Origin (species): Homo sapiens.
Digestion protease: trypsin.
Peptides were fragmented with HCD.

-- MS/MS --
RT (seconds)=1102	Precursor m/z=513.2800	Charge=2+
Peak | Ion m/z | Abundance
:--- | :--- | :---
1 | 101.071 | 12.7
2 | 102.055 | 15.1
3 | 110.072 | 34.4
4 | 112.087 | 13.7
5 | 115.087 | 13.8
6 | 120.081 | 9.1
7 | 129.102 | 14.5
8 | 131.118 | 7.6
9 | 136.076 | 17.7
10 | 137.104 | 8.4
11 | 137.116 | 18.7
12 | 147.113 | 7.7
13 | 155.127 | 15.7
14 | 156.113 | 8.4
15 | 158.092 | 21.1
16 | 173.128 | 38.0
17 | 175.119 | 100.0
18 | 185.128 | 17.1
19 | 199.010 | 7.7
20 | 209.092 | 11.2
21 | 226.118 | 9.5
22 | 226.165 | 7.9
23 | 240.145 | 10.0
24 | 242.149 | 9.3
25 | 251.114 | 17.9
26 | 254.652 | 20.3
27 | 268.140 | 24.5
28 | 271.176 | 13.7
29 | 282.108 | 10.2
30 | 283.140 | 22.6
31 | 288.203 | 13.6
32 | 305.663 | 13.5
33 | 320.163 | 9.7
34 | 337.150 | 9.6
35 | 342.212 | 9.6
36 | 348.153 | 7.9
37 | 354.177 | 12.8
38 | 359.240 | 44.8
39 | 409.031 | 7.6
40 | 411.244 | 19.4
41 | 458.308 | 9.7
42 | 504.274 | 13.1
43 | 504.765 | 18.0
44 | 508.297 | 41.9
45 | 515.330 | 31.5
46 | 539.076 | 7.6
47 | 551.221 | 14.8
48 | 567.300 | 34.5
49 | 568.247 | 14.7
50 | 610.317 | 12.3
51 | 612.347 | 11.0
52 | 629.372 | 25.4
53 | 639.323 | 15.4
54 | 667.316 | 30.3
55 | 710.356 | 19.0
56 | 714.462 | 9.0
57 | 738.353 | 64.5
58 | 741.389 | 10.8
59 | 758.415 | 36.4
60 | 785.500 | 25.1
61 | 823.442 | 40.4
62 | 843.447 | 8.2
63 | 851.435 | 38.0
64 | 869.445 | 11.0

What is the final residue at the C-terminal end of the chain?
R, that is, arginine.

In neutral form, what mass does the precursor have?
1024.545 Da, found by subtracting 1.00728 from the m/z and multiplying the difference by 2.

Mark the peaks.
101.071  imm Q
102.055  imm E
112.087  imm R-NH3
158.092  y1-NH3
175.119  y1
185.128  int AL
240.145  a2
251.114  b2-NH3
268.140  b2
271.176  y2-NH3
288.203  y2
342.212  y3-NH3
359.240  y3
458.308  y4
504.274  parent-H2O 2+
504.765  parent-NH3 2+
515.330  y5
551.221  b5-NH3
568.247  b5
612.347  y6-NH3
629.372  y6
639.323  a6
667.316  b6
710.356  a7
738.353  b7
741.389  y7-NH3
758.415  y7
823.442  a8
851.435  b8

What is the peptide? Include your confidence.
[Gln->pyro-Glu]-QRENGVALR
Confidence: firm, 99%

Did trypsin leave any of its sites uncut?
Missed cleavage count: 1; located after R2.

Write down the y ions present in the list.
y1, y2, y3, y4, y5, y6 and y7.

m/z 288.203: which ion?
m/z 288.203 is y2: the last 2 residues (LR), charge 1+.

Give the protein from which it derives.
4'-phosphopantetheine phosphatase (PANK4, Q9NVE7), residues 528 to 536.